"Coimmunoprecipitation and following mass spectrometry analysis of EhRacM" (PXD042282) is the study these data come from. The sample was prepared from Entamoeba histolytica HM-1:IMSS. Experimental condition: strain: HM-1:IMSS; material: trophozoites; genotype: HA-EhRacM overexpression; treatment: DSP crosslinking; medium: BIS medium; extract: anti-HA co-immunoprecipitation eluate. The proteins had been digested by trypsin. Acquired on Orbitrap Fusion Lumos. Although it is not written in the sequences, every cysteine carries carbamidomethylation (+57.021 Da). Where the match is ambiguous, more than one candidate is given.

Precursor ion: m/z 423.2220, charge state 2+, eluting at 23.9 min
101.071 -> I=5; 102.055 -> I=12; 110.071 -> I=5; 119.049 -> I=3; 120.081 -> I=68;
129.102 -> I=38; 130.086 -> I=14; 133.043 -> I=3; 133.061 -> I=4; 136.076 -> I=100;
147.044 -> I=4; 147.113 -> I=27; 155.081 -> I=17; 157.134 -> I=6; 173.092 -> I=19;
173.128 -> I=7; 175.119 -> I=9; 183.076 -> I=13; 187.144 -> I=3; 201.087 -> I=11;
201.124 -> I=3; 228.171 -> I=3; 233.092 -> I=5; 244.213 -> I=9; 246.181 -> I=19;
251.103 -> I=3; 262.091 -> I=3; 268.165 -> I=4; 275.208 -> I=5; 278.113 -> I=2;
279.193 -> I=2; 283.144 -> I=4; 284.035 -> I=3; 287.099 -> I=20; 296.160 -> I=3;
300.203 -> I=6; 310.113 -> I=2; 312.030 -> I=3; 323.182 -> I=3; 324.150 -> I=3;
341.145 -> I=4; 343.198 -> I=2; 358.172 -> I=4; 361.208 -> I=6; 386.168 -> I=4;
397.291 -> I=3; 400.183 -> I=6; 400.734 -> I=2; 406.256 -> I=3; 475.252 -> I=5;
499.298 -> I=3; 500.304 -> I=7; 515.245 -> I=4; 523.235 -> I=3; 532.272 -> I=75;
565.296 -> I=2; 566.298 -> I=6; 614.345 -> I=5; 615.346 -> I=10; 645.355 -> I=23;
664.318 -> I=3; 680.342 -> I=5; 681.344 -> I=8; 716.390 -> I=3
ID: EAIGNDVK - near certain
PTMs: none
Elemental formula: C35H60N10O14
Mass error: +0.5 ppm
Intensity explained: 46%
Backbone bonds with an ion: 7 of 7
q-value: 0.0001
Observed mass: 844.429 Da
Annotation: y1 at 147.113 | y2 at 246.181 | y3 at 361.208 | y4 at 475.252 | y5 at 532.272 | y6 at 645.355 | y6 2+ at 323.182 | y7 at 716.390 | b2 at 201.087 | y1-H2O at 129.102 | y1-NH3 at 130.086 | y2-H2O at 228.171 | y3-H2O at 343.198 | y5-NH3 at 515.245 | b2-H2O at 183.076 | b3-H2O at 296.160 | a1 at 102.055 | a2 at 173.092 | GND internal at 287.099 | GNDV internal at 386.168 | IGND internal at 400.183